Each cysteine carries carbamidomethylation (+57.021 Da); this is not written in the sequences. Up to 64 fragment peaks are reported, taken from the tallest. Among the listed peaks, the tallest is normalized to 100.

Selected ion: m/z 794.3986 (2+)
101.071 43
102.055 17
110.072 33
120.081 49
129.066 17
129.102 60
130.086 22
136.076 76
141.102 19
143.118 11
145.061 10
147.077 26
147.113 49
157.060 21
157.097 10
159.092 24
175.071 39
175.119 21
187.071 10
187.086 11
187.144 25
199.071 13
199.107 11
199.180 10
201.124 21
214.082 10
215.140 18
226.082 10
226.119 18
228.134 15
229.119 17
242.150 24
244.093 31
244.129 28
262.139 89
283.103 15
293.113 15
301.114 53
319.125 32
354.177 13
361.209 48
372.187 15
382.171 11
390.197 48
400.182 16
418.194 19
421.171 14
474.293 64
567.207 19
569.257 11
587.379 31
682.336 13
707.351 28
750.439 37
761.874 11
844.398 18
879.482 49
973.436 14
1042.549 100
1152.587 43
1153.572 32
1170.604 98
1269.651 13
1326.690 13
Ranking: {"SSSGVQYEYILVDK": 0.99}
Chemical formula: C71H110N16O25
Calculated monoisotopic mass: 1586.7828 Da
From protein: Enoyl-CoA hydratase, mitochondrial (echs1, Q7ZZ04)
Protein positions: 28-41
Protein's organism: Danio rerio
Precursor neutral mass: 1586.783 Da
Residues whose order the peaks leave open: none
Interpreted peaks:
1042.549  y8
1170.604  y9
262.139  y2
136.076  immonium Y
474.293  y4
129.102  y1-H2O
301.114  b4-H2O
147.113  y1
879.482  y7
361.209  y3
390.197  a5
1152.587  y9-H2O
101.071  immonium Q
175.071  b2
750.439  y6
319.125  b4
1153.572  y9-NH3
244.093  b3-H2O
587.379  y5
244.129  y2-H2O
147.077  a2
130.086  y1-NH3
157.060  b2-H2O
418.194  b5
102.055  immonium E
400.182  b5-H2O
372.187  internal SGVQ
293.113  internal YE
228.134  internal VQ
421.171  internal QYE
1326.690  y11
569.257  internal YEYI
157.097  internal GV
145.061  internal SG

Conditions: The sample material stems from Danio rerio. The digestion used trypsin. Mass spectrometer: Q Exactive. The peak lists were processed by MaxQuant, which moves fragments of known charge to their 1+ m/z.